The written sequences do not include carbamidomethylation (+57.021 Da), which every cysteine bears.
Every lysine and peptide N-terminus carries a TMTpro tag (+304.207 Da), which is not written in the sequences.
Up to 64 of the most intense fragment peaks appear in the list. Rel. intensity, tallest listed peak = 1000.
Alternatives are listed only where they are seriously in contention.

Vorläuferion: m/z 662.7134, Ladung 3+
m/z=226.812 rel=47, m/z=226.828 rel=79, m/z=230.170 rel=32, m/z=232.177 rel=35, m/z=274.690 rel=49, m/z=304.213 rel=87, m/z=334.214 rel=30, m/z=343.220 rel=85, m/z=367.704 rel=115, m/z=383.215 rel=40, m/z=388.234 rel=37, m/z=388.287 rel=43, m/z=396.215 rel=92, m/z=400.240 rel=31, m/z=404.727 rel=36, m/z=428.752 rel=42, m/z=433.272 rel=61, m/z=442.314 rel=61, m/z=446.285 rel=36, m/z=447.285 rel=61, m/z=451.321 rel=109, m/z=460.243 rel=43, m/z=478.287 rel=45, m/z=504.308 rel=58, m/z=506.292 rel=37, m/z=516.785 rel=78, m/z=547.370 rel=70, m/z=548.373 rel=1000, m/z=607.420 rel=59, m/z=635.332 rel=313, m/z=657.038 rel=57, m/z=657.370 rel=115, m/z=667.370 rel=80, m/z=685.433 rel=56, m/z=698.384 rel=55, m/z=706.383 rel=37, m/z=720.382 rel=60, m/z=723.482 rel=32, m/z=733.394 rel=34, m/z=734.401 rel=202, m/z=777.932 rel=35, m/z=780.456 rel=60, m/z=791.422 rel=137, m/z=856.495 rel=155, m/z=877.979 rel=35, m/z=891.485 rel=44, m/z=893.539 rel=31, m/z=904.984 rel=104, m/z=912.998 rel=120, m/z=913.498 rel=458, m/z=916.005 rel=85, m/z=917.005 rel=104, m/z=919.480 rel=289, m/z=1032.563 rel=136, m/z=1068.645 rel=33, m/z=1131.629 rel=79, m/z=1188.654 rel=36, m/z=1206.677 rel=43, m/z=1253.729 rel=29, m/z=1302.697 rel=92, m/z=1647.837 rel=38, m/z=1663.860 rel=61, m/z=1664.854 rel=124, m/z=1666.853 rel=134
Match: QAYILQNEDKR (high, 90%)
Mass error: -0.4 ppm
Explained intensity: 12%
Cleavages seen: 6 of 10
Observed mass: 1985.118 Da
Order not fixed by the main ion series: Q6-D9, K10-R11
Labelled peaks: [(304.21, "y(2) 2+"), (433.27, "b(1)"), (504.31, "b(2)"), (607.42, "y(2)"), (657.04, "precursor-NH3 3+"), (657.37, "precursor-NH3 3+ iso1"), (667.37, "b(3)"), (733.39, "y(9)-NH3 2+"), (780.46, "b(4)"), (893.54, "b(5)"), (1188.65, "y(7)-H2O"), (1206.68, "y(7)")]

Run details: Digest: trypsin. Which instrument? Orbitrap Fusion Lumos.